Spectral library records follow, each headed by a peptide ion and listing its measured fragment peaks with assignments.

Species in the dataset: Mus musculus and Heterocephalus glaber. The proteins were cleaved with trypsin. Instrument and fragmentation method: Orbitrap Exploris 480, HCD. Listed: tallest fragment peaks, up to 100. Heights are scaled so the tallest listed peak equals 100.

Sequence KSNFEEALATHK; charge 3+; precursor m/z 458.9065
110.071	26	immonium H
120.081	19	immonium F
129.102	32	y1-H2O
130.050	9	?
130.087	10	y1-NH3
145.097	11	int AT-CO
147.113	16	y1
156.077	8	?
157.134	11	int AL-CO
173.092	7	int AT
175.119	6	?
185.128	7	int AL
199.109	4	b2-NH3
201.124	5	?
202.083	8	int SN
227.929	28	?
227.962	21	?
239.115	16	int TH
241.081	6	int EE-H2O
259.091	5	int EE
262.119	4	int NF
266.130	5	?
266.161	19	y2-H2O
284.172	40	y2
292.139	8	int ATH-H2O
310.152	14	int ATH
313.152	9	b3-NH3
320.693	8	y6^2+
328.161	5	?
330.180	13	b3
334.217	9	?
349.149	5	int SNF
367.208	8	y3-H2O
376.208	9	y7-H2O^2+
385.221	33	y3
423.241	6	?
438.250	20	y4-H2O
440.251	7	?
441.243	6	?
449.254	8	a4
456.258	100	y4
477.248	34	b4
551.328	14	y5-H2O
569.341	63	y5
578.294	9	a5
588.280	10	b5-H2O
589.263	15	b5-NH3
606.289	35	b5
640.379	36	y6
667.434	20	?
668.425	7	?
707.337	10	a6
717.320	10	b6-H2O
718.304	9	b6-NH3
735.331	41	b6
751.413	11	y7-H2O
769.422	21	y7
770.443	5	?
778.376	7	a7
788.364	11	b7-H2O
789.352	10	?
806.371	45	b7
898.453	8	?
Confidence in the match: 0.99

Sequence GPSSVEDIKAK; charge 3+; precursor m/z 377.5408
127.087	95	a2
129.102	66	y1-H2O
130.086	8	y1-NH3
136.076	12	?
147.077	16	int SS-CO
147.114	13	y1
155.081	36	b2
157.098	7	?
159.113	33	int SV-CO
175.072	17	int SS
187.109	14	int SV
200.139	6	y2-H2O
201.123	11	y2-NH3
218.150	29	y2
227.950	44	?
228.138	5	?
230.169	22	y4^2+
242.188	8	int IK
245.076	6	int ED
254.114	6	?
256.130	21	?
266.113	5	?
328.235	11	y3-H2O
343.199	10	y6-H2O^2+
344.147	10	int VED
346.245	42	y3
352.204	7	y6^2+
358.534	12	y10^3+
401.738	13	y7^2+
445.250	12	y8^2+
459.331	30	y4
488.770	11	y9^2+
539.285	7	?
557.292	9	?
574.355	57	y5
615.266	10	int PSSVED
640.268	12	?
643.337	8	?
685.387	21	y6-H2O
703.400	100	y6
802.467	31	y7
Confidence in the match: 0.99

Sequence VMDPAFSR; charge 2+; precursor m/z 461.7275
110.071	3	?
120.082	6	immonium F
122.071	2	?
129.103	8	?
136.076	3	?
147.113	4	?
155.082	2	?
155.118	24	?
169.098	2	int PA
173.093	11	?
175.119	8	y1
185.092	3	int DP-CO
201.088	4	?
203.122	31	a2
213.085	2	int DP
227.929	10	?
227.961	9	?
231.117	6	b2
244.168	4	?
247.076	3	int MD
248.161	3	?
258.142	2	?
262.150	2	y2
272.171	6	?
289.161	9	y5^2+
331.214	2	?
346.143	3	b3
376.189	4	?
409.219	4	y3
416.215	3	?
439.191	2	?
444.298	3	?
476.273	4	?
477.598	2	?
480.255	8	y4
559.130	2	?
559.310	3	?
560.287	4	y5-NH3
570.367	3	?
575.339	3	?
577.310	100	y5
586.266	2	?
647.342	3	?
655.283	2	?
657.679	2	?
667.427	6	?
692.339	21	y6
722.416	9	?
734.370	3	?
823.374	10	y7
831.425	4	?
Confidence in the match: 0.99

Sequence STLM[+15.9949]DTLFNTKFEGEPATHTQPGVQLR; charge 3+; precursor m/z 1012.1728
110.072	15	immonium H
112.503	5	?
120.081	5	immonium F
129.102	8	?
161.092	6	a2
175.119	13	y1
189.088	17	b2
227.926	18	?
227.958	27	?
239.115	11	int TH
261.127	6	int LM[+15.9949]
263.071	10	int M[+15.9949]D
284.160	34	b3-H2O
302.172	16	b3
376.153	11	int LM[+15.9949]D
416.262	10	y3
431.196	5	b4-H2O
449.208	11	b4
477.203	9	int TLM[+15.9949]D
500.233	6	b5-CH4SO
509.284	11	y9-H2O^2+
518.295	17	y9^2+
518.790	11	?
560.301	5	y10-NH3^2+
564.231	7	b5
568.812	10	y10^2+
572.351	7	y5
591.277	7	?
601.283	8	b6-CH4SO
629.258	7	?
636.310	7	int PATHTQ
643.856	15	y12-H2O^2+
644.849	6	?
647.272	13	b6-H2O
652.859	62	y12^2+
665.281	11	b6
669.405	100	y6
671.402	7	?
692.326	8	?
732.360	6	?
742.340	5	?
745.889	11	y14^2+
760.361	9	b7-H2O
770.388	8	?
778.364	8	b7
780.429	5	y7-NH3
797.462	42	y7
806.369	6	?
810.418	7	y15^2+
880.483	5	?
883.955	14	y16^2+
884.435	18	?
884.947	5	?
890.786	9	?
898.509	66	y8
912.118	10	?
922.802	6	?
925.441	6	b8
928.476	7	?
947.993	13	y17^2+
949.813	10	?
953.448	8	?
979.492	6	?
985.173	13	?
989.511	8	y18-H2O^2+
990.821	7	?
991.177	41	?
991.804	15	?
998.517	11	y18^2+
1000.488	6	?
1006.178	7	precursor-H2O^3+
1006.530	15	?
1006.838	18	?
1032.497	7	?
1035.571	29	y9
1047.025	10	y19-NH3^2+
1055.532	23	y19^2+
1120.569	16	y20-NH3^2+
1129.080	34	y20^2+
1129.576	55	y20^2+ 13C
1136.622	22	y10
1177.119	6	y21-NH3^2+
1177.598	7	?
1185.611	14	y21^2+
1186.116	24	y21^2+ 13C
1207.655	8	y11
1227.630	8	y22-NH3^2+
1236.152	10	y22^2+
1236.643	24	?
1285.156	7	y23-NH3^2+
1293.648	13	y23^2+
1294.150	25	y23^2+ 13C
1294.625	16	?
1304.708	49	y12
1335.694	15	?
1367.671	10	?
1490.767	13	y14
1619.792	8	y15
1766.901	7	y16
2975.087	7	?
Confidence in the match: 0.99

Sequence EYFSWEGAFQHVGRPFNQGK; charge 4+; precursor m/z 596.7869
110.071	4	immonium H
115.051	7	?
120.081	100	immonium F
129.103	7	y1-H2O
130.066	9	?
130.087	5	y1-NH3
132.081	8	?
136.076	25	immonium Y
147.113	3	y1
159.076	4	?
159.092	33	immonium W
170.061	6	?
187.070	2	?
187.087	8	?
202.085	3	?
204.135	6	y2
207.113	11	int FS-CO
216.103	5	?
220.098	4	?
227.951	17	?
235.109	7	int FS
246.124	26	int SW-CO
247.107	22	?
251.151	3	?
258.109	3	int EGA
265.119	48	a2
274.119	19	int SW
275.105	6	b2-H2O
276.136	4	int FQ
283.145	4	?
288.135	3	int WE-CO
293.114	14	b2
299.102	4	?
316.129	3	int WE
359.170	3	int PFN
394.178	2	?
403.171	3	?
422.173	5	b3-H2O
446.243	2	y4
452.244	9	y8^2+
472.252	3	y12^3+
472.584	4	y12^3+ 13C
501.778	6	y9^2+
509.202	3	b4-H2O
513.262	3	?
514.940	8	y14^3+
540.330	2	?
541.254	3	?
546.271	3	?
551.946	15	?
558.283	2	?
561.796	2	y10-NH3^2+
570.306	21	y10^2+
601.375	4	?
608.958	2	?
614.302	14	?
625.325	4	?
625.829	11	y11-NH3^2+
634.343	9	y11^2+
634.837	6	?
635.326	3	?
640.316	3	?
663.307	8	?
670.324	6	?
673.328	2	y6-NH3
677.265	3	?
690.358	15	y6
699.354	3	y12-NH3^2+
700.345	2	?
707.871	17	y12^2+
722.372	5	?
735.364	2	?
743.393	8	y13^2+
754.871	2	?
763.385	10	y14-NH3^2+
763.876	7	?
769.358	3	?
771.900	54	y14^2+
775.397	3	?
818.897	3	?
826.371	2	?
827.413	12	y15-H2O^2+
827.920	17	y15-NH3^2+
835.459	3	?
836.422	42	y15^2+
853.447	4	?
855.414	2	?
856.418	3	?
886.462	3	y8-NH3
903.485	21	y8
929.468	7	y16^2+
942.583	2	?
954.433	3	?
972.980	4	y17^2+
973.482	6	y17^2+ 13C
982.466	3	?
1002.553	13	y9
1122.579	3	y10-NH3
1139.603	12	y10
1267.661	4	y11
Confidence in the match: 0.99

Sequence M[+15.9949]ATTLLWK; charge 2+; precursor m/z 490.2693
120.081	53	?
127.087	32	?
129.102	33	y1-H2O
130.069	20	?
130.087	35	y1-NH3
147.113	49	y1
155.082	24	b2-CH4SO
159.091	57	immonium W
175.090	52	?
191.085	82	a2
215.140	15	?
219.080	46	b2
227.934	86	?
227.964	21	?
256.129	17	b3-CH4SO
284.124	26	?
288.170	14	?
298.178	21	int TTL-H2O
316.189	19	int TTL
328.226	12	int TLL
333.193	100	y2
349.189	29	?
387.183	13	?
397.206	16	?
403.167	13	b4-H2O
421.229	12	?
446.278	59	y3
449.263	22	?
458.269	87	precursor-CH4SO^2+
462.272	19	?
470.261	35	b5-CH4SO
482.294	13	?
510.297	13	?
559.363	37	y4
583.348	42	b6-CH4SO
652.299	24	?
660.407	47	y5
676.396	15	?
761.458	61	y6
777.451	34	?
778.471	15	?
799.350	15	?
824.465	13	?
832.498	28	y7
842.478	66	?
848.495	31	?
Confidence in the match: 0.99